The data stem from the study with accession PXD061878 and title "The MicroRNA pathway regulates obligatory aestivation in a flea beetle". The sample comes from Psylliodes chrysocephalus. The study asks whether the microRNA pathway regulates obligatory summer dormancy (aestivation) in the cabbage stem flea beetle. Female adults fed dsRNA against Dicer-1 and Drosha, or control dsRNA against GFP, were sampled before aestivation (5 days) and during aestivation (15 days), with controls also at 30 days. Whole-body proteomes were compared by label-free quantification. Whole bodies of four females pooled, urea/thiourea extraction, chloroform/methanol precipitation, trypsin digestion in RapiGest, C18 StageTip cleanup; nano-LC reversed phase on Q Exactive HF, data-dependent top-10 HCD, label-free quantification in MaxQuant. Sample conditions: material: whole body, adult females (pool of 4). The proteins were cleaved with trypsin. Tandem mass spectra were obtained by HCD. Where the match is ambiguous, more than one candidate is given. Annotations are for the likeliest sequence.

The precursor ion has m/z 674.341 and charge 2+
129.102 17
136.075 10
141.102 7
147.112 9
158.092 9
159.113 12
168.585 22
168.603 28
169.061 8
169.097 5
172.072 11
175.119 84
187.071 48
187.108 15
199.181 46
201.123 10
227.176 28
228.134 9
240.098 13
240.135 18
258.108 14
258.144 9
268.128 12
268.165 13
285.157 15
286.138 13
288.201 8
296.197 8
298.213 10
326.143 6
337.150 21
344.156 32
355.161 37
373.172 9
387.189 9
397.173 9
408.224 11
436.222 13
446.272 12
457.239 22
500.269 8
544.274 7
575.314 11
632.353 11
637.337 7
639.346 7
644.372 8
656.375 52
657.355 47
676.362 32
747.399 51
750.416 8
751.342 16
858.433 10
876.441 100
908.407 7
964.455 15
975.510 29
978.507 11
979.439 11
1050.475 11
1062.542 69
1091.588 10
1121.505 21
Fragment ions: 175.119 [y1 +R] | 288.201 [y2 +L] | 446.272 [y4 +SA] | 575.314 [y5 +E] | 676.362 [y6 +T] | 747.399 [y7 +A] | 876.441 [y8 +E] | 975.510 [y9 +V] | 1062.542 [y10 +S] | 187.071 [b2 +EG] | 286.138 [b3 +V] | 373.172 [b4 +S] | 158.092 [y1-17] | 858.433 [y8-18] | 169.061 [b2-18] | 268.128 [b3-18] | 355.161 [b4-18] | 258.144 [a3] | 159.113 [int(VS-28)] | 169.097 [int(VS-18)] | 187.108 [int(VS)] | 387.189 [int(SVEA)]
Call: EGVSVEATESALR - 99%
Mods: none; Matched intensity: 47%; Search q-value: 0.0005; Order taken from the database: E1-G2, S10-A11